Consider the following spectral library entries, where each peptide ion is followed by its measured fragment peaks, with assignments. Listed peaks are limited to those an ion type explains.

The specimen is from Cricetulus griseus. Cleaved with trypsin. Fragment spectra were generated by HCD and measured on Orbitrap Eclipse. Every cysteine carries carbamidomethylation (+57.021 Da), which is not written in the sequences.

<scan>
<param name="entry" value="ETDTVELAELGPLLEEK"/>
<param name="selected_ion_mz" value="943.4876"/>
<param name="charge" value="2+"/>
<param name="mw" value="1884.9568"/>
<mz_array>318.131 405.199 429.162 528.232 546.239 657.273 728.421 770.361 785.441 788.367 859.410 898.523 1027.567 1098.605 1211.693 1340.729</mz_array>
<intensity_array>29 22 42 35 17 21 62 18 100 20 17 36 58 89 49 82</intensity_array>
<label>"a3" "y3" "b4-H2O" "b5-H2O" "b5" "b6-H2O" "y6" "b7-H2O" "y7" "b7" "b8" "y8" "y9" "y10" "y11" "y12"</label>
</scan>
Confidence: 0.99